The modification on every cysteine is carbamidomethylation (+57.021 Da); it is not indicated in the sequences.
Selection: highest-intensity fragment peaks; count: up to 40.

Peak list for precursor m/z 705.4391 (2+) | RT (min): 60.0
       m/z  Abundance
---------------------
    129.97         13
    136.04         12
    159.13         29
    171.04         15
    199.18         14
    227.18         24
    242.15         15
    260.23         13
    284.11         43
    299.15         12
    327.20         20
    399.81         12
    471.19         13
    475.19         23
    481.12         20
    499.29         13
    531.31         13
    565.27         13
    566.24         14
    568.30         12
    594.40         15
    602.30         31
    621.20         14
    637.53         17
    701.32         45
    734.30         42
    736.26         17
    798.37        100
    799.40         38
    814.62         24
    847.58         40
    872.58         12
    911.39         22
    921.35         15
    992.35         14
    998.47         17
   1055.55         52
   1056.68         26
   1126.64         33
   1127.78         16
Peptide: LGLAGSIPLILQSK, 0.99
PTMs: none
Bonds covered: 8 of 13
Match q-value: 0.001
Source protein: Acetyl-coenzyme A transporter 1 (SLC33A1, O00400)
Taxon: Homo sapiens
Cleavage: one end was not made by the enzyme
Marked peaks:
- 129.97: y(1)-NH3
- 171.04: b(2)
- 284.11: b(3)
- 327.20: a(4)
- 399.81: y(7)++
- 471.19: a(6)
- 475.19: y(4)
- 481.12: b(6)-H2O
- 499.29: b(6)
- 701.32: y(6)
- 798.37: y(7)
- 799.40: y(7) isotope
- 911.39: y(8)
- 998.47: y(9)
- 1055.55: y(10)
- 1056.68: y(10) isotope
- 1126.64: y(11)
- 1127.78: y(11) isotope

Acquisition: Species in the dataset: Homo sapiens and Human coronavirus OC43. The study maps the subcellular location of human proteins by immuno-capture of organelles and subcellular structures from HEK293 cells carrying CRISPR-introduced endogenous tags, followed by mass spectrometry. It also profiles how protein localization changes after infection with coronavirus OC43. A centrifugation-based nuclear/organelle/cytosol fractionation complements the immunoprecipitations. Sample details: strain: HEK293; material: cells. Protease used: trypsin. The spectra come from Orbitrap Fusion Lumos, and fragmentation was by HCD. MS2 resolution: low (0.5 m/z tolerance).